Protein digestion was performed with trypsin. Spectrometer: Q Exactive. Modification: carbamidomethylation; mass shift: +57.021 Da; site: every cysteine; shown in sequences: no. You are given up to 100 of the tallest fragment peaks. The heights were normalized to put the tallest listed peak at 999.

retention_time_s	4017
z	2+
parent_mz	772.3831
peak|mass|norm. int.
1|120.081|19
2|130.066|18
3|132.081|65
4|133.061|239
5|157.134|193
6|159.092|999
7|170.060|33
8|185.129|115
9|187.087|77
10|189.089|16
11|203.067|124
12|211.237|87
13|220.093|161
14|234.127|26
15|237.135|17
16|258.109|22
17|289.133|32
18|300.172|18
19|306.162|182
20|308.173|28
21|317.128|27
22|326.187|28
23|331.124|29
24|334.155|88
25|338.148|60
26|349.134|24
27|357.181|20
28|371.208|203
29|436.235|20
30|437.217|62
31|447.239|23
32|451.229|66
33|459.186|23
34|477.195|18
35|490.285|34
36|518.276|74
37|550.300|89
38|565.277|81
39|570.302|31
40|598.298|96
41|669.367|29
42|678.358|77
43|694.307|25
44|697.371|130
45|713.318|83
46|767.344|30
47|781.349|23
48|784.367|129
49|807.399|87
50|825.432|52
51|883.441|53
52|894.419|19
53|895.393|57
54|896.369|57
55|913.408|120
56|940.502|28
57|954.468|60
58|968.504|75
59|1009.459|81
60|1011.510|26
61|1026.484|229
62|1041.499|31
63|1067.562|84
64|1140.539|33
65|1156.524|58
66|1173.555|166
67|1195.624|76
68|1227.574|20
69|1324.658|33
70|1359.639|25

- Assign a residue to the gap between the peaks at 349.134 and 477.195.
  The match is glutamine (Q): gap 128.061, residue mass 128.059.

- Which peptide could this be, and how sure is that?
  ALWFLEAHVQESN
Confidence in the match: high, 99%
Other possibilities: none found

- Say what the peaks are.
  [(120.081, "immonium F"), (133.061, "y_1"), (157.134, "a_2"), (159.092, "immonium W"), (185.129, "b_2"), (203.067, "y_2-NH3"), (220.093, "y_2"), (237.135, "internal HV"), (258.109, "internal QE"), (300.172, "internal LW"), (306.162, "internal WF-CO"), (308.173, "internal AHV"), (331.124, "y_3-H2O"), (334.155, "internal WF"), (338.148, "internal EAH"), (349.134, "y_3"), (357.181, "internal VQE"), (371.208, "b_3"), (437.217, "internal EAHV"), (447.239, "internal LWF"), (451.229, "internal LEAH"), (459.186, "y_4-H2O"), (477.195, "y_4"), (490.285, "a_4"), (518.276, "b_4"), (713.318, "y_6"), (767.344, "y_7-NH3"), (784.367, "y_7"), (895.393, "y_8-H2O"), (896.369, "y_8-NH3"), (913.408, "y_8"), (940.502, "a_8"), (968.504, "b_8"), (1009.459, "y_9-NH3"), (1026.484, "y_9"), (1067.562, "b_9"), (1156.524, "y_10-NH3"), (1173.555, "y_10"), (1195.624, "b_10"), (1324.658, "b_11"), (1359.639, "y_11")]

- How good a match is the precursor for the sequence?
  Error in ppm: +3.2 (calculated m/z 772.3806).

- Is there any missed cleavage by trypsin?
  None were missed.